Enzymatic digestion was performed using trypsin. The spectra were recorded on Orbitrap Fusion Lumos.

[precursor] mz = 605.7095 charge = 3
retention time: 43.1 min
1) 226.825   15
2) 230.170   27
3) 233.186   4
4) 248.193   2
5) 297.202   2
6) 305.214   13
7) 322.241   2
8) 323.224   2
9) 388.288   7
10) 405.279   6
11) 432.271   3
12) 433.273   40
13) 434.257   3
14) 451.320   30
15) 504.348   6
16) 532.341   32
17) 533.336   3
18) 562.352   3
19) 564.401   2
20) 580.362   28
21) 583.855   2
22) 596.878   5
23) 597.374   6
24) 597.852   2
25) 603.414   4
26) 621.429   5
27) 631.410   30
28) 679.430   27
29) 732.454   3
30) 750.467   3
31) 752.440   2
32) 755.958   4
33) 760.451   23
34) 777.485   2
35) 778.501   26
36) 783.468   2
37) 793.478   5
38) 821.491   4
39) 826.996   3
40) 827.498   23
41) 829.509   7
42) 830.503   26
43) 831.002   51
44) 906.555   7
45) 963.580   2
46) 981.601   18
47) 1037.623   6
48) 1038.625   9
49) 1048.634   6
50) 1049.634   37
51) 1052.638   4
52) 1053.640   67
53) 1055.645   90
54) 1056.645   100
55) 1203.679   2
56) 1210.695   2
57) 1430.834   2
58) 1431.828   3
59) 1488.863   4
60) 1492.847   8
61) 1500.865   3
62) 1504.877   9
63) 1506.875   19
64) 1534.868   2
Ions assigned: 305.21 tag ion, 434.26 b1, 451.32 y1, 533.34 b4²⁺, 564.40 y2, 597.85 b5²⁺, 603.41 y3-H2O, 621.43 y3, 732.45 y4-H2O, 750.47 y4, 1048.63 b4-NH3
Assignment: (+304.21)-EAK(+304.21)QEGIK(+304.21), fairly high
Chemical formula: C62[13C]21H142N14[15N]6O23
Theoretical neutral mass: 1814.1083 Da
Intensity explained: 8%
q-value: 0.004
Measured neutral mass: 1814.107 Da